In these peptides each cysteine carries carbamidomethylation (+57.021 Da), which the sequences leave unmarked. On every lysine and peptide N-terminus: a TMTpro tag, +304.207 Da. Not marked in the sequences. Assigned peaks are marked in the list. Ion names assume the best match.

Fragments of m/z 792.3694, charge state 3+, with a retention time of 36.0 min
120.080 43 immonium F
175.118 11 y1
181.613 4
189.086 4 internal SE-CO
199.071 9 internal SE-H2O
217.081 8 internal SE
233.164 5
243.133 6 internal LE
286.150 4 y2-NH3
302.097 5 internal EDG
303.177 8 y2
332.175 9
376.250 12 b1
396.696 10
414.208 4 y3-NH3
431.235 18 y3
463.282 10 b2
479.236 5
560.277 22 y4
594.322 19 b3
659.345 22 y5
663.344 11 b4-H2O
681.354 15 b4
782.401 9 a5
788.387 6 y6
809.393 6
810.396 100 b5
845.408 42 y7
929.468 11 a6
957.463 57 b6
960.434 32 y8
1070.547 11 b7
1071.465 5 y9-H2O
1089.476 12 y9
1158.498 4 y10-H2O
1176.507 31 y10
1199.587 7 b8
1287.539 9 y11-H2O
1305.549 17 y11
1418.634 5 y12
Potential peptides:
1. ASMSEFLESEDGEVEQQR (very high, 99%)
PTMs: only the fixed ones
Calculated monoisotopic mass: 2374.0919 Da
Bond coverage: 17 of 17
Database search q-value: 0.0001
From protein: Polycomb protein SUZ12 (SUZ12, Q15022)
Protein positions: 538-555
Order not fixed by the main ion series: none

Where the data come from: The sample is from Homo sapiens. Sample details: material: Merkel cell carcinoma cells. The digestion used trypsin. Instrument: Orbitrap Eclipse; fragmentation: HCD.